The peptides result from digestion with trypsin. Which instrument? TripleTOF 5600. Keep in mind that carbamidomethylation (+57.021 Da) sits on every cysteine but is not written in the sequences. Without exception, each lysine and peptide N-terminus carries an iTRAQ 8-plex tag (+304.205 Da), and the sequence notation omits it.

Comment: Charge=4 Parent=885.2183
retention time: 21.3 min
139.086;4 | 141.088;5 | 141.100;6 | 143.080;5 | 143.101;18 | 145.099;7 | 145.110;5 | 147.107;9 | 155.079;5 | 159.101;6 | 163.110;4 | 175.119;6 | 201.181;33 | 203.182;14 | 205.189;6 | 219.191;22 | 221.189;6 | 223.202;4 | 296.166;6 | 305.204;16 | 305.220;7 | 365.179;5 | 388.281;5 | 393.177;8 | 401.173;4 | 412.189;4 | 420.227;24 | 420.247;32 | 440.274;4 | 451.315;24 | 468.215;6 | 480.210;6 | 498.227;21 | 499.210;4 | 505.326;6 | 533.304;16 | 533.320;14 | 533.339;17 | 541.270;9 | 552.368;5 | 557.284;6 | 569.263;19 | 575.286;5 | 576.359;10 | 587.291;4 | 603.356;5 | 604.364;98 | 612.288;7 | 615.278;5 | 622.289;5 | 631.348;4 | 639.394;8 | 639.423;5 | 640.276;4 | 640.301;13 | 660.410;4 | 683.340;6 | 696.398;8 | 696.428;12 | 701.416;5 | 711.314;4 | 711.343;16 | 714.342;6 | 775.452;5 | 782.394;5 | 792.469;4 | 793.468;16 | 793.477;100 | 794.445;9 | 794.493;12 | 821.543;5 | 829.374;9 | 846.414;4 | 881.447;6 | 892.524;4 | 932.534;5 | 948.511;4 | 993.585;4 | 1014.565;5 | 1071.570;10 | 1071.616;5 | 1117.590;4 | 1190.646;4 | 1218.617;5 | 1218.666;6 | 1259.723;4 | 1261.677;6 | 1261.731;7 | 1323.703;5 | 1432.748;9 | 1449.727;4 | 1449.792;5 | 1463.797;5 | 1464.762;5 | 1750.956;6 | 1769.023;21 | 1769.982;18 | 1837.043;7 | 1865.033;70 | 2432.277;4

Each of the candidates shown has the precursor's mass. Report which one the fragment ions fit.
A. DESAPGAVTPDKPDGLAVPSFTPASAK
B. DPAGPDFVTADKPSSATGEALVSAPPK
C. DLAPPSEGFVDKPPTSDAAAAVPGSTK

Candidate C. Matched b and y ions by option: 3 for A, 2 for B and 15 for C.

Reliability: near certain
Annotation:
| m/z | ion |
|---|---|
| 451.315 | y1 |
| 552.368 | y2 |
| 639.394 | y3 |
| 696.428 | y4 |
| 793.468 | y5 |
| 892.524 | y6 |
| 420.247 | b1 |
| 533.320 | b2 |
| 604.364 | b3 |
| 701.416 | b4 |
| 1071.570 | b8 |
| 1218.617 | b9 |
| 1432.748 | b11 |
| 1865.033 | b12 |
| 1323.703 | b21 2+ |
| 775.452 | y5-H2O |
| 505.326 | a2 |
| 576.359 | a3 |
| 1190.646 | a9 |
| 1837.043 | a12 |
| 569.263 | int(PPTSDA) |
| 615.278 | int(PPSEGF) |